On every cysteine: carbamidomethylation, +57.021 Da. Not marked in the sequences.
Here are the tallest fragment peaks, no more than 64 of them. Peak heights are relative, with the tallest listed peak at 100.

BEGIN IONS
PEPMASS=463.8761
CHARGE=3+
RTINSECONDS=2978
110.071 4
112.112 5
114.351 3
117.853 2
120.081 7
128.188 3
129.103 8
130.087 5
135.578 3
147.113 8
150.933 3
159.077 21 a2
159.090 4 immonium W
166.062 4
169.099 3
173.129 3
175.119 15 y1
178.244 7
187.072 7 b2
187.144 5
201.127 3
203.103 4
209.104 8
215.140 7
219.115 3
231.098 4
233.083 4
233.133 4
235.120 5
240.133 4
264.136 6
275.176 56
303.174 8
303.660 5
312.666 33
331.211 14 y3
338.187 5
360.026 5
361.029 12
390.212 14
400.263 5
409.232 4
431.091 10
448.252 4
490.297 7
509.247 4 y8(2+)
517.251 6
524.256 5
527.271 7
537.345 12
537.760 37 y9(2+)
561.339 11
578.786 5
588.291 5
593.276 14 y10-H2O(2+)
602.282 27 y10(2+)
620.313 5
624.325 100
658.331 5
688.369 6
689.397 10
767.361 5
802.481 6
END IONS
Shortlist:
  DAEGNDRWDGVR | 0.90
PTMs: none | Elemental formula: C56H84N20O22 | Precursor mass error: -0.3 ppm | Intensity explained: 23% | Bonds covered: 5 of 11 | Source protein: Lysophospholipid acyltransferase 5 (mboa-6, O01925) | Residues: 283-294 | Order taken from the database: D1-A2, N5-D9, G10-V11

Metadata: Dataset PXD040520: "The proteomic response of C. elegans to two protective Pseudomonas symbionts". The sample was taken from Caenorhabditis elegans. Experimental condition: material: whole body; genotype: wild type; treatment: Escherichia coli OP50 (control); time: 12 h post L4 (young adult); medium: peptone-free medium plates. The peptides come from proteins digested with trypsin. Setup: Orbitrap Fusion Lumos, HCD.